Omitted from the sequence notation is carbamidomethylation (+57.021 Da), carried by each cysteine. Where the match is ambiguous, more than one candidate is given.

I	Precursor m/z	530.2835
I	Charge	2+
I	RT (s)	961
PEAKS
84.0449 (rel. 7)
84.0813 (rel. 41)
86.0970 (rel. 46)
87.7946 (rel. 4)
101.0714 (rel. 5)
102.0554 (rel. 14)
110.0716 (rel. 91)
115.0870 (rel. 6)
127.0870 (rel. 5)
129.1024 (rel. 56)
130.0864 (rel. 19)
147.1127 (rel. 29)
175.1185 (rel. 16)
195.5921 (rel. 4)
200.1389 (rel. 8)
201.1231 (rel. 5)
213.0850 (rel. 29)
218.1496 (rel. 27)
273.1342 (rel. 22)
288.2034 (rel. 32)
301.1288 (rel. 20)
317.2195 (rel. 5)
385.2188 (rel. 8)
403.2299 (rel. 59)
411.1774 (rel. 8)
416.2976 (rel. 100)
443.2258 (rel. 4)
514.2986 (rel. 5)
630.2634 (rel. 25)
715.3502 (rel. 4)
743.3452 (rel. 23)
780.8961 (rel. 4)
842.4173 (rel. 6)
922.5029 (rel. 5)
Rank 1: HYQSNIVAK
Confidence in the match: 0.99
Mods: none | Elemental formula: C47H74N14O14 | Theoretical neutral mass: 1058.5509 Da | Explained intensity: 62% | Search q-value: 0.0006 | Order not fixed by the main ion series: Q3-N5
Interpreted peaks: 147.1127 = y1; 218.1496 = y2; 317.2195 = y3; 922.5029 = y8; 301.1288 = b2; 630.2634 = b5; 743.3452 = b6; 842.4173 = b7; 129.1024 = y1-H2O; 130.0864 = y1-NH3; 200.1389 = y2-H2O; 201.1231 = y2-NH3; 411.1774 = b3-H2O; 273.1342 = a2; 715.3502 = a6; 443.2258 = int(QSNI); 84.0449 = Q-NH3 immonium; 84.0813 = K-NH3 immonium; 86.0970 = L/I immonium; 101.0714 = Q immonium; 110.0716 = H immonium

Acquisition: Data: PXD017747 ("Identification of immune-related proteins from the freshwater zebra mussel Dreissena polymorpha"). Species: Dreissena polymorpha. The peptides come from proteins digested with trypsin. MS instrument: Q Exactive HF.